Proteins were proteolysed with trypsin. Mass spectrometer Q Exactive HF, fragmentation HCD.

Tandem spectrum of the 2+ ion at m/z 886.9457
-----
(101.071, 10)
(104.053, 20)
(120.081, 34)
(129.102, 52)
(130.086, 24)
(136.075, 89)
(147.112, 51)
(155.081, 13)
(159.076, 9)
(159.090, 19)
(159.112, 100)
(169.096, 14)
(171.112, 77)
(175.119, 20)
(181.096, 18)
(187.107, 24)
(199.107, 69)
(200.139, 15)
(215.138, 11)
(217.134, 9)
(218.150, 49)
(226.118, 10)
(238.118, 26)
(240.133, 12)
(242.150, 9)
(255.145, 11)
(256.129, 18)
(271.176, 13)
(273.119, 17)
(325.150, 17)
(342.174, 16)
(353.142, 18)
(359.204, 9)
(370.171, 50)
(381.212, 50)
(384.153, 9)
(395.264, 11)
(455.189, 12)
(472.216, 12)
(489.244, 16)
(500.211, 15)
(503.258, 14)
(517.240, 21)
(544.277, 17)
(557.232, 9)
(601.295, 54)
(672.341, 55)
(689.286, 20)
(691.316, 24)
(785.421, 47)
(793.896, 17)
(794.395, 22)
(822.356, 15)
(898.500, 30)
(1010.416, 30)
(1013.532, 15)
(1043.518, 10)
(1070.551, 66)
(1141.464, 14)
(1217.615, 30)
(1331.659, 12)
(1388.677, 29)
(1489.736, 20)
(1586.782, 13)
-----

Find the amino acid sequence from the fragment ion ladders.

Taking the precursor at m/z 886.9457 with its charge of 2+, we get a neutral mass of 1771.877 Da.

Reading the y ions from the C-terminus, with water plus a proton (19.018) as the start:
y1 147.112: +128.094 = K
y2 218.150: +71.038 = A
y3 381.212: +163.062 = Y
y4 544.277: +163.065 = Y
y5 601.295: +57.018 = G
y6 672.341: +71.046 = A
y7 785.421: +113.080 = L/I
y8 898.500: +113.079 = L/I
y9 1013.532: +115.032 = D
y10 1070.551: +57.019 = G
y11 1217.615: +147.064 = F
y12 1331.659: +114.044 = N
y13 1388.677: +57.018 = G
y14 1489.736: +101.059 = T
y15 1586.782: +97.046 = P
Remainder from the last y ion to MH+: 186.10 = a gap (could be S + V, in either order)

Sequence with mass gaps: [gap 186.10]PTGNFGDLLAGYYAK. L is written for L/I.

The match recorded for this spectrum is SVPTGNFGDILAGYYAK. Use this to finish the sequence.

- SV: calculated 186.100, observed 186.10
The peptide's calculated mass is 1771.878 Da.

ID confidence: very strong
What each peak is: [(159.112, "a2"), (136.075, "imm Y"), (171.112, "int PT-CO"), (199.107, "int PT"), (1070.551, "y10"), (672.341, "y6"), (601.295, "y5"), (129.102, "y1-H2O"), (147.112, "y1"), (370.171, "int PTGN"), (381.212, "y3"), (218.150, "y2"), (785.421, "y7"), (120.081, "imm F"), (1217.615, "y11"), (898.500, "y8"), (1388.677, "y13"), (238.118, "int PTG-H2O"), (130.086, "y1-NH3"), (187.107, "b2"), (794.395, "y15++ iso1"), (517.240, "int PTGNF"), (1489.736, "y14"), (256.129, "int PTG"), (181.096, "int PT-H2O"), (544.277, "y4"), (793.896, "y15++"), (273.119, "int TGN"), (200.139, "y2-H2O"), (1013.532, "y9"), (169.096, "b2-H2O"), (1586.782, "y15"), (455.189, "int AGYY"), (1331.659, "y12"), (242.150, "int LAG"), (384.153, "int GYY"), (159.076, "int TG")]